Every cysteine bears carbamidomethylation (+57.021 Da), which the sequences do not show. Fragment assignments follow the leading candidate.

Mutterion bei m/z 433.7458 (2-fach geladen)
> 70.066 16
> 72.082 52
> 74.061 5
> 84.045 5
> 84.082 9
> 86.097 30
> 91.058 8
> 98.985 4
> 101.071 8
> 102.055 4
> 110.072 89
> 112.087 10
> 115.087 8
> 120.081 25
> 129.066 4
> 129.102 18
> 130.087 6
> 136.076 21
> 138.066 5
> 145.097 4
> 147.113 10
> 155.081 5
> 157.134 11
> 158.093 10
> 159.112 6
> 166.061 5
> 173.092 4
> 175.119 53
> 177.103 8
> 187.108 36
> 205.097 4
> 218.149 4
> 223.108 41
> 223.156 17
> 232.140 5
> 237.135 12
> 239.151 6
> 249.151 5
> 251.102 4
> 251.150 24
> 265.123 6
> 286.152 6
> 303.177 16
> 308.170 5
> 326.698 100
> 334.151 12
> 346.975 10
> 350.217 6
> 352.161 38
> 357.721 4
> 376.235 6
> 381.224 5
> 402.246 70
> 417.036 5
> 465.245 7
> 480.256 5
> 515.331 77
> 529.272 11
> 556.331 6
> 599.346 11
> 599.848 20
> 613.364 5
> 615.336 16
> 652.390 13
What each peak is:
mz,ion
72.082,imm(V)
86.097,imm(L/I)
101.071,int(AG-CO)
110.072,imm(H)
112.087,imm(R-NH3)
129.066,int(AG)
158.093,y(1)-NH3
175.119,y(1)
187.108,a(2)
223.156,int(HL-CO)
232.140,y(2)
237.135,int(VH)
251.150,int(HL)
286.152,y(3)-NH3
303.177,y(3)
326.698,y(6)++
334.151,b(3)-H2O
350.217,int(VHL)
352.161,b(3)
376.235,y(7)++
402.246,y(4)
465.245,b(4)
515.331,y(5)
652.390,y(6)
Proposed sequence: DVHLVAGR - very strong
Chemical formula: C37H63N13O11; Calculated monoisotopic mass: 865.4770 Da; Mass error: +0.1 ppm; Explained intensity: 66%; Bonds covered: 7 of 7; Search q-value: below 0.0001; Species: Frankia alni; Neutral mass: 865.477 Da; Order taken from the database: none

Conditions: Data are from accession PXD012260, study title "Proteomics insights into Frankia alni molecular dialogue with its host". The sample analysed here came from Frankia alni ACN14a. Conditions of this sample: strain: ACN14a. Proteins were cut into peptides with trypsin. Recorded on Q Exactive.